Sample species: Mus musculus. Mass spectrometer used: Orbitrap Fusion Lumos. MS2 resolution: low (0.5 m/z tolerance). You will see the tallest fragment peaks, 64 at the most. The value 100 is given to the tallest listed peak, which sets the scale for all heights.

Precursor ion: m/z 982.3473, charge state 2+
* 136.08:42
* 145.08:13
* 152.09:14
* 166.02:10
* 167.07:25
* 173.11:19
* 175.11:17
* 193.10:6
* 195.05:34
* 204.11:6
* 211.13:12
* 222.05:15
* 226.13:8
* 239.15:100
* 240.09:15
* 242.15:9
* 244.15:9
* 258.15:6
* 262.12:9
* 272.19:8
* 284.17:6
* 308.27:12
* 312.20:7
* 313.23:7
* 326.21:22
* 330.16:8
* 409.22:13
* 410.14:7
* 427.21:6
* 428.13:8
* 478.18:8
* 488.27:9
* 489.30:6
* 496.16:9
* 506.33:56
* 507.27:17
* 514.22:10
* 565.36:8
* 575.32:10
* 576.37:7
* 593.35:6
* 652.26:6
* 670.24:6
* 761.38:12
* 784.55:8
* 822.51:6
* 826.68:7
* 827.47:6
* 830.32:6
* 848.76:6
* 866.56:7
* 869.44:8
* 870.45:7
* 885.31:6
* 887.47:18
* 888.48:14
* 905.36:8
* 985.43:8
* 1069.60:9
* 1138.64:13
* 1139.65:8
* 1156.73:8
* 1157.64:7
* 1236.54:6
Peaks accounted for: 175.11 y1 +R, 262.12 y2 +S, 506.33 y4 +PF, 239.15 b2 +TH, 326.21 b3 +S, 427.21 b4 +T, 514.22 b5 +S, 244.15 y2-H2O, 488.27 y4-H2O, 575.32 y5-H3PO4, 761.38 y7-H3PO4, 905.36 y9-H3PO4, 985.43 y9-H2O, 593.35 y11-H3PO4++, 222.05 b2-NH3, 308.27 b3-H2O, 496.16 b5-H2O, 830.32 b7-H2O, 211.13 a2, 409.22 y3 or b4-H2O, 507.27 y4 iso1
Possible sequences:
1. THSTSS(ph)S(ph)IGSGES(ph)PFSR (confidence 0.30)
2. THSTSSS(ph)IGS(ph)GES(ph)PFSR (confidence 0.20)
3. THSTSS(ph)SIGS(ph)GES(ph)PFSR (confidence 0.20)
4. THSTSS(ph)S(ph)IGS(ph)GESPFSR (confidence 0.10)
The site of the modification is ambiguous.
Neutral mass: 1962.680 Da